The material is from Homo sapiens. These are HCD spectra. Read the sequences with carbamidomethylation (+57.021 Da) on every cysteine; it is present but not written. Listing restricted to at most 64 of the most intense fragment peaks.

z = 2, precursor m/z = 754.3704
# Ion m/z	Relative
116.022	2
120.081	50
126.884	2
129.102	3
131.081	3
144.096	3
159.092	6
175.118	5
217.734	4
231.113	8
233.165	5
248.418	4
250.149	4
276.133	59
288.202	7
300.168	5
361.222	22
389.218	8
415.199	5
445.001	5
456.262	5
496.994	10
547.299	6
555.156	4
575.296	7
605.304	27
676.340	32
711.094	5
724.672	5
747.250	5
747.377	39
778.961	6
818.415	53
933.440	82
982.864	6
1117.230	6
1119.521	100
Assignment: AGFLWDAAAGMELR
Match confidence: 99%
Not ruled out: none
Intensity explained: 85%
Backbone bonds with an ion: 9 of 13
Protein: Endonuclease/exonuclease/phosphatase family domain-containing protein 1 (EEPD1, Q7L9B9)
Organism: Homo sapiens
Measured neutral mass: 1506.726 Da
Order not shown by the fragments: A1-F3, G10-E12
Peak annotations:
ion	m/z
imm(F)	120.081
imm(W)	159.092
y1	175.118
b3	276.133
y2	288.202
int. LW	300.168
a4	361.222
b4	389.218
int. LWD	415.199
a5	547.299
b5	575.296
y5	605.304
y6	676.340
y7	747.377
y8	818.415
y9	933.440
y10	1119.521